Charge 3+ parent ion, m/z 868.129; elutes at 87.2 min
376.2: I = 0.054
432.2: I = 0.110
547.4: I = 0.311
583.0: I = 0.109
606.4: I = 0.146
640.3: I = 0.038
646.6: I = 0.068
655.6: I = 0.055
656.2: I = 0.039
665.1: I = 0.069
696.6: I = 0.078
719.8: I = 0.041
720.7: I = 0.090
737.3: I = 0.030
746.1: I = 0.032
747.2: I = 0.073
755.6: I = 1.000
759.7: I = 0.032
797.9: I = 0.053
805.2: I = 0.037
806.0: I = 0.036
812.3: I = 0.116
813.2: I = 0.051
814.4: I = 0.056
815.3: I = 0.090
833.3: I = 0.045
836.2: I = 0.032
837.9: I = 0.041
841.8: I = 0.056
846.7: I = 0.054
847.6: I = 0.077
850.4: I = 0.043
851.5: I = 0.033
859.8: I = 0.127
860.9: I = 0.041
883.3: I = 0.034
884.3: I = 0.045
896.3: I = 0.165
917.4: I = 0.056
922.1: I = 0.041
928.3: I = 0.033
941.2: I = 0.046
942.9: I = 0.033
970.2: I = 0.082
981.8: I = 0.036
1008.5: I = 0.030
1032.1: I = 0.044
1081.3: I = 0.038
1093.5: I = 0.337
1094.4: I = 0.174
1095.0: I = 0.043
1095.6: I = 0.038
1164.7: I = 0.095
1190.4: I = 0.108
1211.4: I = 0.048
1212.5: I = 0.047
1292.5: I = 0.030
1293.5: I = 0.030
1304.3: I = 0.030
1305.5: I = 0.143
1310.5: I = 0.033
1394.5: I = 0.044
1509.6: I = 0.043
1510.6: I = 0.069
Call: (+229.16)-FVYAGSNSGVVQAPLAFC(+57.02)EK(+229.16), probability 90%
Molecular formula: C113[13C]8H186N26[15N]2O33S
Share of listed intensity explained: 54%
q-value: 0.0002
Precursor neutral mass: 2601.365 Da
Marked peaks:
376.2: I = 0.054 [y1]
432.2: I = 0.110 [none]
547.4: I = 0.311 [y7^2]
583.0: I = 0.109 [y8^2]
606.4: I = 0.146 [b10^2]
640.3: I = 0.038 [none]
646.6: I = 0.068 [none]
655.6: I = 0.055 [none]
656.2: I = 0.039 [none]
665.1: I = 0.069 [y3]
696.6: I = 0.078 [y10^2]
719.8: I = 0.041 [b12^2]
720.7: I = 0.090 [none]
737.3: I = 0.030 [none]
746.1: I = 0.032 [none]
747.2: I = 0.073 [none]
755.6: I = 1.000 [b13^2]
759.7: I = 0.032 [none]
797.9: I = 0.053 [none]
805.2: I = 0.037 [none]
806.0: I = 0.036 [none]
812.3: I = 0.116 [y4]
813.2: I = 0.051 [y4 iso1]
814.4: I = 0.056 [none]
815.3: I = 0.090 [none]
833.3: I = 0.045 [none]
836.2: I = 0.032 [none]
837.9: I = 0.041 [none]
841.8: I = 0.056 [none]
846.7: I = 0.054 [none]
847.6: I = 0.077 [none]
850.4: I = 0.043 [none]
851.5: I = 0.033 [none]
859.8: I = 0.127 [none]
860.9: I = 0.041 [none]
883.3: I = 0.034 [y5]
884.3: I = 0.045 [none]
896.3: I = 0.165 [b16^2]
917.4: I = 0.056 [none]
922.1: I = 0.041 [none]
928.3: I = 0.033 [none]
941.2: I = 0.046 [none]
942.9: I = 0.033 [none]
970.2: I = 0.082 [none]
981.8: I = 0.036 [none]
1008.5: I = 0.030 [none]
1032.1: I = 0.044 [none]
1081.3: I = 0.038 [none]
1093.5: I = 0.337 [y7]
1094.4: I = 0.174 [y7 iso1]
1095.0: I = 0.043 [none]
1095.6: I = 0.038 [none]
1164.7: I = 0.095 [y8]
1190.4: I = 0.108 [none]
1211.4: I = 0.048 [b10]
1212.5: I = 0.047 [none]
1292.5: I = 0.030 [none]
1293.5: I = 0.030 [none]
1304.3: I = 0.030 [none]
1305.5: I = 0.143 [none]
1310.5: I = 0.033 [b11]
1394.5: I = 0.044 [none]
1509.6: I = 0.043 [b13]
1510.6: I = 0.069 [none]

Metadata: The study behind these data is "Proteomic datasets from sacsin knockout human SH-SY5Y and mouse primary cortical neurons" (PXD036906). Sampled organism(s): Mus musculus. Digestion enzyme: trypsin. Ion dissociation was performed by CID. Fragment tolerance: 0.5 m/z.